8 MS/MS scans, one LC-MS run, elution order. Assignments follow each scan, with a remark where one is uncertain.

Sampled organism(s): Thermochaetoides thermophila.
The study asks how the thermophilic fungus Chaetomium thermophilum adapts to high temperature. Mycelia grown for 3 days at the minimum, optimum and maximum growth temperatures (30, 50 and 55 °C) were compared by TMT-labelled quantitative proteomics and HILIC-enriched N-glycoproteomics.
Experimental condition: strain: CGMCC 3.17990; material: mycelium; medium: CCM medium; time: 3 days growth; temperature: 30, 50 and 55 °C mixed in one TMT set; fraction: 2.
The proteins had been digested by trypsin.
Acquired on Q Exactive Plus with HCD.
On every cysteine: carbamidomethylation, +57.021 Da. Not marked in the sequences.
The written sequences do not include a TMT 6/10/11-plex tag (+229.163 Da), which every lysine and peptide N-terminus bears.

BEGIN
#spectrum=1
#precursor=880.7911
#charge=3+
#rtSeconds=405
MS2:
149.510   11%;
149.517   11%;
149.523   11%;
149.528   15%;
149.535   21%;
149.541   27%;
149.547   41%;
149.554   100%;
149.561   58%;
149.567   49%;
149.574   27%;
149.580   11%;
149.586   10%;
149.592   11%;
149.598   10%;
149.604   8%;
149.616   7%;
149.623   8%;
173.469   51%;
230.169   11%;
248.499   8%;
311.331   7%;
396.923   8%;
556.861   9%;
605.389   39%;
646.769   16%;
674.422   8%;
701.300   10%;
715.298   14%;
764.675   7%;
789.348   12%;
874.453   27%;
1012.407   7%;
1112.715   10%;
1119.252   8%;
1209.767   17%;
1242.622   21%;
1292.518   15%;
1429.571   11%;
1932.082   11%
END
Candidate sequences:
#1 AEEDDGHGHDHPPGQKPK isolated at M+2 [tentative]
Neutral mass: 2639.351 Da (M+2 peak)
Interpreted peaks:
| m/z | ion |
|---|---|
| 230.169 | tag ion |
| 556.861 | y6²⁺ |
| 605.389 | y7²⁺ |
| 646.769 | b10²⁺ |
| 715.298 | b11²⁺ |
| 789.348 | b5 |
| 874.453 | p-NH3³⁺ |
| 1112.715 | y6 |
| 1209.767 | y7 |
| 1292.518 | b10 |
| 1429.571 | b11 |

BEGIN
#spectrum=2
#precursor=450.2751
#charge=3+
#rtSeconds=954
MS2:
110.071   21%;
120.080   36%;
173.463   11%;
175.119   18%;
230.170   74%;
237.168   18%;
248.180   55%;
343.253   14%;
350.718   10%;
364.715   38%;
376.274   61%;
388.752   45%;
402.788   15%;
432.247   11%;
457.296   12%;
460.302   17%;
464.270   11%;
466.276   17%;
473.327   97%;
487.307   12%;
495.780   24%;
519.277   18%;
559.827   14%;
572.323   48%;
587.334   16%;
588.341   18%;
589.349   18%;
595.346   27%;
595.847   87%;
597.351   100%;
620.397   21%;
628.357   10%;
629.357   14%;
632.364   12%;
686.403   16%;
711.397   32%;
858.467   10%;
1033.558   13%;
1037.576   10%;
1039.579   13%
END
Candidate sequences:
#1 LNDRFPK isolated at M+1 [confident]
Molecular formula: C56[13C]8H104N14[15N]2O15; Intensity explained: 45%; From protein: Tubulin gamma chain (CTHT_0046010, G0S9I5); Neutral mass: 1347.803 Da (M+1 peak); Residues whose order the peaks leave open: none
Interpreted peaks:
| m/z | ion |
|---|---|
| 120.080 | immonium F |
| 230.170 | tag ion |
| 237.168 | y2²⁺ |
| 343.253 | b1 |
| 364.715 | b4²⁺ |
| 376.274 | y1 |
| 388.752 | y4²⁺ |
| 457.296 | b2 |
| 473.327 | y2 |
| 572.323 | b3 |
| 620.397 | y3 |
| 711.397 | b4-NH3 |
| 858.467 | b5-NH3 |

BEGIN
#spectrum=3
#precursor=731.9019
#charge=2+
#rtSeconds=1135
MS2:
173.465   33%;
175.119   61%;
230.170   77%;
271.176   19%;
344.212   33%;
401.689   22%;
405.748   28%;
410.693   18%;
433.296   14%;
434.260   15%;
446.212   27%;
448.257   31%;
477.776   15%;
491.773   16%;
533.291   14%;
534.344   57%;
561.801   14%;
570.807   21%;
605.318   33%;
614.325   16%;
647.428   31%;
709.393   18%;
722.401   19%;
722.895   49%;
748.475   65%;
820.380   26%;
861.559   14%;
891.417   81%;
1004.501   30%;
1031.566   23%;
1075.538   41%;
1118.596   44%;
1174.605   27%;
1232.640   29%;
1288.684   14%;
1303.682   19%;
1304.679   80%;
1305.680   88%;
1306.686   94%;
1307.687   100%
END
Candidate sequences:
#1 NSGCTAAIAVLR isolated at M+1 [fairly confident]
Molecular formula: C58[13C]4H109N18[15N]O19S; Intensity explained: 36%; From protein: Phosphatase 2C-like protein (CTHT_0026620, G0S6L3); Neutral mass: 1461.789 Da (M+1 peak); Residues whose order the peaks leave open: G3-A6
Interpreted peaks:
| m/z | ion |
|---|---|
| 175.119 | y1 |
| 230.170 | tag ion |
| 271.176 | y2-NH3 |
| 344.212 | b1 |
| 722.401 | p-H2O²⁺ |
| 722.895 | p-NH3²⁺ |
| 820.380 | b6 |
| 891.417 | b7 |
| 1004.501 | b8 |
| 1031.566 | y10 |
| 1075.538 | b9 |
| 1118.596 | y11 |
| 1174.605 | b10 |

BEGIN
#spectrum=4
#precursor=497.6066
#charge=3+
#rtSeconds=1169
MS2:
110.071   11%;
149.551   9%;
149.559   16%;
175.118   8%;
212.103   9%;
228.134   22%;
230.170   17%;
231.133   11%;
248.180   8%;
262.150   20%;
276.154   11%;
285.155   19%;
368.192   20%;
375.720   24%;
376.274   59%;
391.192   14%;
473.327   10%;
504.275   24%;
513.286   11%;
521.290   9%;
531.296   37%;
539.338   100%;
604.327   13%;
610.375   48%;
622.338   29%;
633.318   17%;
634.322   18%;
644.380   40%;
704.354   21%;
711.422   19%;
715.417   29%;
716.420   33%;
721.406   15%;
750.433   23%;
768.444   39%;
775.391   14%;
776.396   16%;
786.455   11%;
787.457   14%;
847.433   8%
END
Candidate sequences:
#1 EATLAAAEIESR isolated at M+1 [confident]
Molecular formula: C60[13C]4H109N16[15N]O23; Intensity explained: 44%; From protein: RNA helicase (CTHT_0009560, G0S0C8); Neutral mass: 1489.798 Da (M+1 peak); Residues whose order the peaks leave open: E1-T3
Interpreted peaks:
| m/z | ion |
|---|---|
| 175.118 | y1 |
| 230.170 | tag ion |
| 262.150 | y2 |
| 391.192 | y3 |
| 504.275 | y4 |
| 513.286 | b3-H2O |
| 531.296 | b3 |
| 633.318 | y5 |
| 634.322 | y5 iso1 |
| 644.380 | b4 |
| 704.354 | y6 |
| 715.417 | b5 |
| 716.420 | b5 iso1 |
| 768.444 | b6-H2O |
| 775.391 | y7 |
| 776.396 | y7 iso1 |
| 786.455 | b6 |
| 787.457 | b6 iso1 |

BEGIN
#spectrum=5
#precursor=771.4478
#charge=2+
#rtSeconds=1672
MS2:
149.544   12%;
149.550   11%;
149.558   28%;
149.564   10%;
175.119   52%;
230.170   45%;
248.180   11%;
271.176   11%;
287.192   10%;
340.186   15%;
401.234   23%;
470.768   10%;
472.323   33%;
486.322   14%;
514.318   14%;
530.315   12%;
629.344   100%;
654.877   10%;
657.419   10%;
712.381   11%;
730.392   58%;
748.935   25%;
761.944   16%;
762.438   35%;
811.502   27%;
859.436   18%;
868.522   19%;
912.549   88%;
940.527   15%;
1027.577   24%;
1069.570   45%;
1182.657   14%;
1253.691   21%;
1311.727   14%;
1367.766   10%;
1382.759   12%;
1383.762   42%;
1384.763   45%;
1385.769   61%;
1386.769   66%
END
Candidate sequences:
#1 GNIDTPLELAIR isolated at M+1 [confident]
Molecular formula: C65[13C]4H118N17[15N]O21; Intensity explained: 61%; From protein: Phosphoketolase-like protein (CTHT_0017250, G0S2H5); Neutral mass: 1540.881 Da (M+1 peak); Residues whose order the peaks leave open: P6-L7
Interpreted peaks:
| m/z | ion |
|---|---|
| 175.119 | y1 |
| 230.170 | tag ion |
| 271.176 | y2-NH3 |
| 287.192 | b1 |
| 340.186 | int PLE |
| 401.234 | b2 |
| 472.323 | y4 |
| 486.322 | a3 |
| 514.318 | b3 |
| 629.344 | b4 |
| 712.381 | b5-H2O |
| 730.392 | b5 |
| 761.944 | p-H2O²⁺ |
| 762.438 | p-NH3²⁺ |
| 811.502 | y7 |
| 912.549 | y8 |
| 940.527 | b7 |
| 1027.577 | y9 |
| 1069.570 | b8 |
| 1182.657 | b9 |
| 1253.691 | b10 |

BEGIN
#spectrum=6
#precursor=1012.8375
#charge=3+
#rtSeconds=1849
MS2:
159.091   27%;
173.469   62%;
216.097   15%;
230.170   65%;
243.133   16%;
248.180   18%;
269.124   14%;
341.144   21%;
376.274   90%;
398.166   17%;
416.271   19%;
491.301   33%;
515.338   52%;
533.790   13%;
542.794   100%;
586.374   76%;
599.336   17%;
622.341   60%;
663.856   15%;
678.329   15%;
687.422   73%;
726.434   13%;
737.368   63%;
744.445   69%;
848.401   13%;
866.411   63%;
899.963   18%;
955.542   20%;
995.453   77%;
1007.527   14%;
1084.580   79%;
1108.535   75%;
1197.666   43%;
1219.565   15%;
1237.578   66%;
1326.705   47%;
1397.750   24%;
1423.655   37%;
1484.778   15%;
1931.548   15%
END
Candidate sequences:
#1 SVVATGPNELEASQWELEEDMDK isolated at M+1 [confident]
Molecular formula: C125[13C]8H209N29[15N]2O47S; Intensity explained: 82%; From protein: Peptidase M1 leukotriene A4 hydrolase/aminopeptidase C-terminal domain-containing protein (CTHT_0062520, G0SE57); Neutral mass: 3035.491 Da (M+1 peak); Residues whose order the peaks leave open: S1-V2, P7-N8
Interpreted peaks:
| m/z | ion |
|---|---|
| 159.091 | immonium W |
| 216.097 | int SQ |
| 230.170 | tag ion |
| 243.133 | int EL |
| 269.124 | int GPN |
| 341.144 | int PNE |
| 376.274 | y1 |
| 398.166 | int GPNE |
| 416.271 | b2 |
| 491.301 | y2 |
| 515.338 | b3 |
| 586.374 | b4 |
| 622.341 | y3 |
| 687.422 | b5 |
| 726.434 | b6-H2O |
| 737.368 | y4 |
| 744.445 | b6 |
| 848.401 | y5-H2O |
| 866.411 | y5 |
| 955.542 | b8 |
| 995.453 | y6 |
| 1084.580 | b9 |
| 1108.535 | y7 |
| 1197.666 | b10 |
| 1219.565 | y8-H2O |
| 1237.578 | y8 |
| 1326.705 | b11 |
| 1397.750 | b12 |
| 1423.655 | y9 |
| 1484.778 | b13 |

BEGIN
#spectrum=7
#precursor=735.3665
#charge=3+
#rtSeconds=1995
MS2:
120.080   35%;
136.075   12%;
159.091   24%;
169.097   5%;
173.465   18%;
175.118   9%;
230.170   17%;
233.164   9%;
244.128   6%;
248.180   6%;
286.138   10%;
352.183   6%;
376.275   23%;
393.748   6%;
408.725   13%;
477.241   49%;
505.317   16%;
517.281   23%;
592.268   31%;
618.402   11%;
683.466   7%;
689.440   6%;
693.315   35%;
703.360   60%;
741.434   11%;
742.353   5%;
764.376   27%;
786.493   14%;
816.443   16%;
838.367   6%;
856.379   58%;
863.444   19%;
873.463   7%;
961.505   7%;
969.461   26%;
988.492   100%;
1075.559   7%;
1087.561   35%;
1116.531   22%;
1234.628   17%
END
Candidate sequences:
#1 SAEWLGDVFIYTN[+0.9840]STNR isolated at M+1 [fairly confident]
Molecular formula: C96[13C]4H148N23[15N]O32; Intensity explained: 74%; From protein: Coatomer subunit beta' (CTHT_0037490, G0S7Y9); Neutral mass: 2203.078 Da (M+1 peak); Residues whose order the peaks leave open: S1-E3, S14-N16
Interpreted peaks:
| m/z | ion |
|---|---|
| 120.080 | immonium F |
| 136.075 | immonium Y |
| 159.091 | immonium W |
| 175.118 | y1 |
| 230.170 | tag ion |
| 286.138 | int LGD |
| 477.241 | y4 |
| 517.281 | b3 |
| 592.268 | y5 |
| 693.315 | y6 |
| 703.360 | b4 |
| 742.353 | y13-NH3²⁺ |
| 816.443 | b5 |
| 838.367 | y7-H2O |
| 856.379 | y7 |
| 873.463 | b6 |
| 969.461 | y8 |
| 988.492 | b7 |
| 1087.561 | b8 |
| 1116.531 | y9 |
| 1234.628 | b9 |

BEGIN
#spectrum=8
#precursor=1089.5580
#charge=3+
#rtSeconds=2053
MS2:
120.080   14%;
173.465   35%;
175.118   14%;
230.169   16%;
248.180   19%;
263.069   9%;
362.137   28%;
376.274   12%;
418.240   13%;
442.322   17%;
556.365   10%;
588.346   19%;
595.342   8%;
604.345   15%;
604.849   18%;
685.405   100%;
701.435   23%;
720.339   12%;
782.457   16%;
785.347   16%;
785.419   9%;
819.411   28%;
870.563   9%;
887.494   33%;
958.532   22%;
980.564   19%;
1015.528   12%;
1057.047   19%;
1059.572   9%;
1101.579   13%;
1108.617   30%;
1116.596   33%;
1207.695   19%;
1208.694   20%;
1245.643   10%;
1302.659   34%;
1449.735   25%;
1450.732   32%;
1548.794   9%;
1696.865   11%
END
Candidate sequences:
#1 VINEPPTQVM[+15.9949]DVFVFGEGTAGELGLGSVR isolated at M+3 [fairly confident]
Molecular formula: C142[13C]4H232N35[15N]O46S; Intensity explained: 71%; From protein: Putative regulator of chromosome condensation protein (CTHT_0044600, G0S954); Neutral mass: 3265.652 Da (M+3 peak); Residues whose order the peaks leave open: V1-I2, P6-T7, M10-F13, G21-E22, G24-L25, G26-V28
Interpreted peaks:
| m/z | ion |
|---|---|
| 120.080 | immonium F |
| 175.118 | y1 |
| 230.169 | tag ion |
| 263.069 | int M[+15.9949]D |
| 362.137 | int VM[+15.9949]D |
| 418.240 | y4 |
| 442.322 | b2 |
| 556.365 | b3 |
| 588.346 | y6 |
| 685.405 | b4 |
| 701.435 | y7 |
| 782.457 | b5 |
| 887.494 | y9 |
| 958.532 | y10 |
| 980.564 | b7 |
| 1059.572 | y11 |
| 1108.617 | b8 |
| 1116.596 | y12 |
| 1207.695 | b9 |
| 1208.694 | b9 iso1 |
| 1245.643 | y13 |
| 1302.659 | y14 |
| 1449.735 | y15 |
| 1450.732 | y15 iso1 |
| 1548.794 | y16 |